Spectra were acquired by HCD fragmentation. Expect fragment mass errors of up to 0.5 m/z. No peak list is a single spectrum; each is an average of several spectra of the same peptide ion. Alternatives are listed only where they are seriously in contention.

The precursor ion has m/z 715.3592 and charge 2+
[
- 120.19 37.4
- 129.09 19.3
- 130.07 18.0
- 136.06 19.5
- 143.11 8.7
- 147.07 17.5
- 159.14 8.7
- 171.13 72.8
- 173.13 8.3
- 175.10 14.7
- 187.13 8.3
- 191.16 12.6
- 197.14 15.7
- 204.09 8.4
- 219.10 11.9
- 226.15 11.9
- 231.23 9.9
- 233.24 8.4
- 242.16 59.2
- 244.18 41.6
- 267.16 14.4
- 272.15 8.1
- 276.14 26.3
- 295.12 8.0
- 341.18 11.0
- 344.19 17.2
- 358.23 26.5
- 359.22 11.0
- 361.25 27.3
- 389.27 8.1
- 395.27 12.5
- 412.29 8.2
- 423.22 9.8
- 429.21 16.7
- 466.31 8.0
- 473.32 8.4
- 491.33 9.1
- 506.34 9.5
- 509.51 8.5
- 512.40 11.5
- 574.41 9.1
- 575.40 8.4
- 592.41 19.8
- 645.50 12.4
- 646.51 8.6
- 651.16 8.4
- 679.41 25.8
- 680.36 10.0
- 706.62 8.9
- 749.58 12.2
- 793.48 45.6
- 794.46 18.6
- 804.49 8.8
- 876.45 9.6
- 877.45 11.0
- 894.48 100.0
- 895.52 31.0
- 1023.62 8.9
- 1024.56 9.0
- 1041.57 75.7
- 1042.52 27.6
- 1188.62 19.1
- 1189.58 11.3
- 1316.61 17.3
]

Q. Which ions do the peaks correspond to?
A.
147.07: y1
244.18: y2
358.23: y3
429.21: y4
592.41: y5
679.41: y6
793.48: y7
894.48: y8
1041.57: y9
1188.62: y10
1316.61: y12
171.13: b2
242.16: b3
389.27: b4
129.09: y1-H2O
226.15: y2-H2O
341.18: y3-NH3
574.41: y5-H2O
876.45: y8-H2O
877.45: y8-NH3
143.11: a2
361.25: a4
706.62: precursor-H2O²⁺
120.19: imm F
136.06: imm Y
680.36: y6 13C
794.46: y7 13C
895.52: y8 13C
1042.52: y9 13C
1189.58: y10 13C

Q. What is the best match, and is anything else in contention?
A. IGAFFTNSYANPK (confident, 99%)